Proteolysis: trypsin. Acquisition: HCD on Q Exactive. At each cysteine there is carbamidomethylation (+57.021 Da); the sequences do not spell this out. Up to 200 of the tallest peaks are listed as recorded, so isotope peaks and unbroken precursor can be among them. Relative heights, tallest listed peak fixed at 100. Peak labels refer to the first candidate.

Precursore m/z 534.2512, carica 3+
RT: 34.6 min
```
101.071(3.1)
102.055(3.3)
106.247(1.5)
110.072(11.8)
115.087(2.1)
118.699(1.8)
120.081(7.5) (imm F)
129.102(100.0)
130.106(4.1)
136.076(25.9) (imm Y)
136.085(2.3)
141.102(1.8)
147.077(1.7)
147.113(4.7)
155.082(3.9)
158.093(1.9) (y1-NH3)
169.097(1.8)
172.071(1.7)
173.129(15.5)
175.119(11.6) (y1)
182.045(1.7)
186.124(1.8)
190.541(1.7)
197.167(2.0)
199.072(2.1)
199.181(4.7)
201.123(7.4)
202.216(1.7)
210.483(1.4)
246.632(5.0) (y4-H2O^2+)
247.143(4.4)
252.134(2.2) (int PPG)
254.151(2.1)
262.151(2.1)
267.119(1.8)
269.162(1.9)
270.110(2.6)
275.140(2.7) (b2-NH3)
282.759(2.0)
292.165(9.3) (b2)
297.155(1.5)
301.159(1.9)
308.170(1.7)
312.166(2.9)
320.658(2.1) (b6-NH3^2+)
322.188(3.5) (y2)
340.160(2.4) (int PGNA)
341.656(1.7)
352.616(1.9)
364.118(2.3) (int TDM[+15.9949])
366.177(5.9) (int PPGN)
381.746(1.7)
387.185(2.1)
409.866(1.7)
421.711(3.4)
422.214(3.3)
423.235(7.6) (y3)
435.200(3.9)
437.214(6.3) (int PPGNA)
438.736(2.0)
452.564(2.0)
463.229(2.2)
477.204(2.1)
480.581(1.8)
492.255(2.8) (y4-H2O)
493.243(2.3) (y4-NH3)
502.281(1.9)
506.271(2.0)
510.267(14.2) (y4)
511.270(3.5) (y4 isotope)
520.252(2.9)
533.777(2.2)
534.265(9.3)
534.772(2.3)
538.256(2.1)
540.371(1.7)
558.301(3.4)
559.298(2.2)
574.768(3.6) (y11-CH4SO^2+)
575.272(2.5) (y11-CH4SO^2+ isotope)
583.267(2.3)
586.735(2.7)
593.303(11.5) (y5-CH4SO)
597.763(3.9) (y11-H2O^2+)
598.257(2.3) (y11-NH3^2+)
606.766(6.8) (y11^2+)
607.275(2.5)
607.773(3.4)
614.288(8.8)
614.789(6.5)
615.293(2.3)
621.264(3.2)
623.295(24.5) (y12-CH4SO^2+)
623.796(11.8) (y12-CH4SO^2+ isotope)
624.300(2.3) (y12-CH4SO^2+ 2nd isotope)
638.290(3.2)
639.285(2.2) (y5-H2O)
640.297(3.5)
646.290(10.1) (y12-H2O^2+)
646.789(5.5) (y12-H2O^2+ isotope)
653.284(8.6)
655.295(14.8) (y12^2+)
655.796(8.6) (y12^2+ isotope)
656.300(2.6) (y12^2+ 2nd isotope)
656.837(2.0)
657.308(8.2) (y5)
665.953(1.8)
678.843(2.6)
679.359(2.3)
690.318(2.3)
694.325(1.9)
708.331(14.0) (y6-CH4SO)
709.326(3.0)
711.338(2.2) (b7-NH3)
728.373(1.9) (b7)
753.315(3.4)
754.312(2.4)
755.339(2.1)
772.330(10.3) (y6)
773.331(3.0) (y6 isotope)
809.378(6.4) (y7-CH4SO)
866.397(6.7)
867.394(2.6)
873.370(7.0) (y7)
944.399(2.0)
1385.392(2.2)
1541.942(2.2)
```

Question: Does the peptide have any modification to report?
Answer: Yes. On the peptide: oxidation on M10.

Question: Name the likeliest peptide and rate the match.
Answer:
* YKPPGNATDM[+15.9949]STFR, probability 0.99

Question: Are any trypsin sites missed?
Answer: The peptide contains none.